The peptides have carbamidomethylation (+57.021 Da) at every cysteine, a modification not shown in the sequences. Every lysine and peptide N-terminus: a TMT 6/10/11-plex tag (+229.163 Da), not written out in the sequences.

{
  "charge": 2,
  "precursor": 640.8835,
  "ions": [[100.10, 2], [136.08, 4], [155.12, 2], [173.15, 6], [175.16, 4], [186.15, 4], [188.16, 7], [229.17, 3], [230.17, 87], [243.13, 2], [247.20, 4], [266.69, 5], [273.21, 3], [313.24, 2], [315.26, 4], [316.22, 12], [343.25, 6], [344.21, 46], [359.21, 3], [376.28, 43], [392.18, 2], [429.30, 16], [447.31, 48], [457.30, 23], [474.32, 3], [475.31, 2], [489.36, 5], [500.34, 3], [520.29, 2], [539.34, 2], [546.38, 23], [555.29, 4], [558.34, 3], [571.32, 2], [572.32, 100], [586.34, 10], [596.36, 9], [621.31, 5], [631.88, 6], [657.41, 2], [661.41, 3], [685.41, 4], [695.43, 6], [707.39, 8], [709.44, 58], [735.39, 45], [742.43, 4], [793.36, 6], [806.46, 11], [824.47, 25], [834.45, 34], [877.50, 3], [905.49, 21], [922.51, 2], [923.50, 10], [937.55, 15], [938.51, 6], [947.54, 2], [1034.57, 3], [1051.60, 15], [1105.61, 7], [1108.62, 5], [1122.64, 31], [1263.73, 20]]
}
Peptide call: NLDYVAK 99%
Molecular formula: C53[13C]8H99N11[15N]2O16 | Precursor error: -1.4 ppm | Bonds covered: 6 of 6 | Source protein: UPF0478 protein SAV1739 (SAV1739, Q99TC5) | Protein positions: 33-39 | Species: Staphylococcus aureus
Annotated peaks:
imm(Y): 136.08
whole tag: 230.17
a1: 316.22
b1: 344.21
y1: 376.28
internal LDY: 392.18
a2: 429.30
y2: 447.31
b2: 457.30
y3: 546.38
b3-17: 555.29
b3: 572.32
prec-18^2: 631.88
a4: 707.39
y4: 709.44
b4: 735.39
y5-18: 806.46
y5: 824.47
b5: 834.45
a6: 877.50
b6: 905.49
y6: 937.55

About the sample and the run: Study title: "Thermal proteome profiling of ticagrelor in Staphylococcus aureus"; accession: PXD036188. The sample was sourced from Staphylococcus aureus. Cells or lysate treated with ticagrelor doses, heated across a temperature range; soluble protein collected, processed by modified SP3, trypsin-digested, TMT-labelled, analysed by shotgun LC-MS/MS on a Q Exactive Orbitrap. Recorded for this sample: tmt mix: ticagrelor doses and temperatures (2D thermal proteome profiling). Protein digestion was performed with trypsin. The peptides were measured on Q Exactive.